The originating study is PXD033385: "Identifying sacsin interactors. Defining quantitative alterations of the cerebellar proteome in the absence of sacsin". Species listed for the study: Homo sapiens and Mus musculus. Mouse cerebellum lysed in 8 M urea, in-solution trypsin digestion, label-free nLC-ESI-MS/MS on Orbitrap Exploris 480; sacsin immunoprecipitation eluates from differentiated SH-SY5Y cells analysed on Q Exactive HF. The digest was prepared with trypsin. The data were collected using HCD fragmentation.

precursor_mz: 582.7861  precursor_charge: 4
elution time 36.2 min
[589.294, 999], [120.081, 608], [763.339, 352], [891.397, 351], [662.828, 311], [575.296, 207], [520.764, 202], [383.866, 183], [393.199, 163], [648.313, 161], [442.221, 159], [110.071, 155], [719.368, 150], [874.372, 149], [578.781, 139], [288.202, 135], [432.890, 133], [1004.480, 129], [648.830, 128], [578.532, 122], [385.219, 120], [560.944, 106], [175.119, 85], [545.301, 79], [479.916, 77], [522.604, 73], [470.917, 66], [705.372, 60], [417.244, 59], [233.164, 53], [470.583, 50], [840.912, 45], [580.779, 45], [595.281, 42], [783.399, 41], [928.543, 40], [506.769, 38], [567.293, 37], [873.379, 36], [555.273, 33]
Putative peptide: LRDNREQQHFLQDCQELR
Certainty: 0.99
Modified residues: none | Monoisotopic mass: 2327.1189 Da | Precursor mass error: -1.6 ppm | Share of listed intensity explained: 83% | Taxon: Mus musculus | Measured neutral mass: 2327.115 Da | Stretches of unproven order: L1-D3, N4-Q8
Peaks accounted for: 110.07 immonium H; 120.08 immonium F; 175.12 y1+; 288.20 y2+; 385.22 b3+; 393.20 b9+++; 417.24 y3+; 442.22 b10+++; 479.92 b11+++; 520.76 b8++; 522.60 b12+++; 545.30 y4+; 560.94 b13+++; 578.53 precursor-NH3++++; 578.78 precursor-NH3++++ isotope; 580.78 b9-NH3++; 589.29 b9++; 595.28 b14+++; 648.31 y5+; 662.83 b10++; 719.37 b11++; 763.34 y6+; 783.40 b12++; 840.91 b13++; 873.38 y7-H2O+; 874.37 y7-NH3+; 891.40 y7+; 1004.48 y8+